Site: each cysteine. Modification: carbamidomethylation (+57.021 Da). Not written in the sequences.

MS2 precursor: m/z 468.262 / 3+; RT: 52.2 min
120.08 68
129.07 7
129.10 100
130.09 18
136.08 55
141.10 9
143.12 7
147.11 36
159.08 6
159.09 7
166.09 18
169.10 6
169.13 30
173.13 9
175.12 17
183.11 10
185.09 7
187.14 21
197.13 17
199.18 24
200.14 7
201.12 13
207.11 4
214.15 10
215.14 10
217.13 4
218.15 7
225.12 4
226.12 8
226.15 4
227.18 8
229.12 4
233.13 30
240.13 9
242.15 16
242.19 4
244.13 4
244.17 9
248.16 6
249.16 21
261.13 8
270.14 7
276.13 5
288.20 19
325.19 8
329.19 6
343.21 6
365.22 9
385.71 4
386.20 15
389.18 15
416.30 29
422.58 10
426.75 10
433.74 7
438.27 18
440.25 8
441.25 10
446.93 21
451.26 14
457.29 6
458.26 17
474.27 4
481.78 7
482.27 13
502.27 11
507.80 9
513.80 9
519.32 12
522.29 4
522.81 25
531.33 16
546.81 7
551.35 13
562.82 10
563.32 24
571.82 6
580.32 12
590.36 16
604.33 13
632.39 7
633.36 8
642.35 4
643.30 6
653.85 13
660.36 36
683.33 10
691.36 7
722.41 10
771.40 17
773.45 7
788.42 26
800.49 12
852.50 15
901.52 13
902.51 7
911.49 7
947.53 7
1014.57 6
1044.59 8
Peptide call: M[+15.9949]LQLLQEDLRK
Conf.: confident, 99%
PTMs: oxidation on M1
Chemical formula: C60H107N17O19S
Theoretical neutral mass: 1401.7650 Da
Cleavages seen: 8 of 10
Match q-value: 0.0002
Neutral mass: 1401.764 Da
Residues the ladder does not order: M1-L2, L9-R10
Marked peaks: 129.10 = y1-H2O; 147.11 = y1; 660.36 = y5; 233.13 = a2; 416.30 = y3; 788.42 = y6; 563.32 = y9-NH3++; 446.93 = precursor-CH4SO+++; 130.09 = y1-NH3; 438.27 = b4-CH4SO; 197.13 = b2-CH4SO; 771.40 = y6-NH3; 531.33 = y4; 389.18 = b3; 386.20 = y6-NH3++; 451.26 = y7++; 901.52 = y7; 551.35 = b5-CH4SO; 502.27 = b4; 562.82 = y9-H2O++; 507.80 = y8++; 261.13 = b2; 325.19 = b3-CH4SO; 200.14 = y3-NH3++; 571.82 = y9++; 474.27 = a4; 642.35 = y5-H2O; 385.71 = y6-H2O++

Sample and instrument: Enzyme used for proteolysis: trypsin. Fragmentation technique: HCD.